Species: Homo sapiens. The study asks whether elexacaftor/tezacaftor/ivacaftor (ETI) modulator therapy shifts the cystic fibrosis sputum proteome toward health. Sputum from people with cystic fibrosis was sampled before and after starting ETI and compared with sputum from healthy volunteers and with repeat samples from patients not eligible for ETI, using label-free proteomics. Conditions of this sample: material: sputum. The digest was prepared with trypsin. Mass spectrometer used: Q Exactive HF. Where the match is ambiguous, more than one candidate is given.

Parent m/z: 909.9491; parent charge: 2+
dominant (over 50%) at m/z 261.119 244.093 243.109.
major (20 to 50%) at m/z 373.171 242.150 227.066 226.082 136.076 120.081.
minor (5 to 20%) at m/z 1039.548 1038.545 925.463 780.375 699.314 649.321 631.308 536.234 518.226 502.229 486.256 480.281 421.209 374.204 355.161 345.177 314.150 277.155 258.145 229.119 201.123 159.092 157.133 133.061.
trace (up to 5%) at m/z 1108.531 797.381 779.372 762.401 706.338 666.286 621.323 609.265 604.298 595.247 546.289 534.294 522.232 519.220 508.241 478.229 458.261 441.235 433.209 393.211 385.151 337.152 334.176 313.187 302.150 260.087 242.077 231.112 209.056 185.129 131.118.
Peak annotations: [(243.109, "y2-H2O"), (244.093, "y2-NH3"), (261.119, "y2"), (373.171, "b4"), (136.076, "imm Y"), (120.081, "imm F"), (258.145, "internal-SGL"), (649.321, "b6"), (133.061, "y1"), (486.256, "b5"), (355.161, "b4-H2O"), (374.204, "y3"), (345.177, "a4"), (631.308, "b6-H2O"), (421.209, "internal-SGLY"), (229.119, "b2"), (201.123, "a2"), (334.176, "internal-GLY"), (458.261, "a5"), (260.087, "internal-DSG"), (242.077, "internal-DSG-H2O"), (621.323, "a6"), (313.187, "internal-AIQ"), (762.401, "b7"), (1108.531, "b11-H2O"), (546.289, "y5")]
Best match: IDSGLYLGSGYFTAIQN [near certain, 99%]
Modifications: none; Elemental formula: C83H123N19O27; Share of listed intensity explained: 60%; Bond coverage: 9 of 16; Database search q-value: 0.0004; Protein: Lactotransferrin (LTF, P02788); Species: Homo sapiens; Neutral mass: 1817.884 Da